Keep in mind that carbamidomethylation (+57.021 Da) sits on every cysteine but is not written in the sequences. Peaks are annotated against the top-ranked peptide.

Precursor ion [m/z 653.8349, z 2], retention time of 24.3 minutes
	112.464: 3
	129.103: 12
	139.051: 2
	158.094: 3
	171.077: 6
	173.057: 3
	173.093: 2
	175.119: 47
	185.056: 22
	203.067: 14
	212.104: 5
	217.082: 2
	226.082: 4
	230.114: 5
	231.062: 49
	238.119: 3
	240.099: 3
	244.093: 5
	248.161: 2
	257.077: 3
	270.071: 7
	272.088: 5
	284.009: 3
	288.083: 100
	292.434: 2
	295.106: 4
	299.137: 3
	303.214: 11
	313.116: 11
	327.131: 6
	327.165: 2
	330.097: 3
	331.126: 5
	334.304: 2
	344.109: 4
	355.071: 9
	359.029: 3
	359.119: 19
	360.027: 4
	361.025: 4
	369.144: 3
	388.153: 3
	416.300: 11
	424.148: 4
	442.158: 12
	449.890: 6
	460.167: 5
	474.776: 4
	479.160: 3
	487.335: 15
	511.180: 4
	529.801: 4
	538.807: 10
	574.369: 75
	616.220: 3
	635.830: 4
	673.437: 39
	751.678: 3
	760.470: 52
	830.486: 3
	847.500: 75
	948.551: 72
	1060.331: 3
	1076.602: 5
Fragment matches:
m/z 175.12: y1+
m/z 303.21: y2+
m/z 416.30: y3+
m/z 487.34: y4+
m/z 574.37: y5+
m/z 673.44: y6+
m/z 760.47: y7+
m/z 847.50: y8+
m/z 948.55: y9+
m/z 474.78: y9++
m/z 1076.60: y11+
m/z 538.81: y11++
m/z 231.06: b2+
m/z 288.08: b3+
m/z 359.12: b4+
m/z 460.17: b5+
m/z 158.09: y1-NH3+
m/z 529.80: y11-H2O++
m/z 270.07: b3-H2O+
m/z 442.16: b5-H2O+
m/z 616.22: b7-H2O+
m/z 203.07: a2+
m/z 331.13: a4+
m/z 173.06: DG internal
m/z 173.09: AT internal
m/z 212.10: GAT-H2O internal
m/z 230.11: GAT internal
m/z 244.09: DGA internal
Peptide: DDGATSSVSALKR - 0.99
Modified residues: none | Formula: C52H91N17O22 | Calculated monoisotopic mass: 1305.6525 Da | Precursor mass error: +2.1 ppm | Intensity explained: 80% | From protein: DNA polymerase epsilon catalytic subunit A (POLE, Q07864) | Taxon: Homo sapiens | Precursor neutral mass: 1305.655 Da | Order not fixed by the main ion series: none

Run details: Sample species: Homo sapiens. Digested with trypsin. Which fragmentation method? HCD.